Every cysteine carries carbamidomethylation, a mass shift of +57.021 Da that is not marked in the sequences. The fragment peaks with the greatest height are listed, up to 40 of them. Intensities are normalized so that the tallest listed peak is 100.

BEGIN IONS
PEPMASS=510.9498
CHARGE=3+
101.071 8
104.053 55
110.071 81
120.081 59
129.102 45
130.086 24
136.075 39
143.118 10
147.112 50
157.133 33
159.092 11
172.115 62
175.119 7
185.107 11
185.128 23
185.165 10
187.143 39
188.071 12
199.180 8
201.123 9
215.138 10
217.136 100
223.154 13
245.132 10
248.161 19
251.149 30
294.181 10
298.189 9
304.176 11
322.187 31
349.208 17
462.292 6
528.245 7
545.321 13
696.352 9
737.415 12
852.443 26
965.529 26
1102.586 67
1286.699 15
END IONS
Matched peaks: 147.112 y1 +K; 248.161 y2 +T; 349.208 y3 +T; 462.292 y4 +L; 737.415 y7 +GAF; 852.443 y8 +D; 965.529 y9 +L; 1102.586 y10 +H; 1286.699 y12 +AI; 245.132 b2 +MI; 129.102 y1-H2O; 130.086 y1-NH3; 217.136 a2; 157.133 internal IA-CO; 185.128 internal IA; 187.143 internal LT-CO; 215.138 internal LT; 223.154 internal IH-CO; 251.149 internal IH; 322.187 internal AIH; 104.053 Imm-M; 110.071 Imm-H; 120.081 Imm-F
Proposed sequence: MIAIHLDGAFLTTK (99%)
PTMs: none
Chemical formula: C70H115N17O19S
Calculated monoisotopic mass: 1529.8276 Da
Explained intensity: 76%
Bond coverage: 9 of 13
Order not fixed by the main ion series: M1-I2, A3-I4, G8-F10

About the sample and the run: Enzyme: trypsin. The spectra were recorded on Q Exactive. Where isotope peaks gave a fragment's charge, it was converted to its singly charged m/z.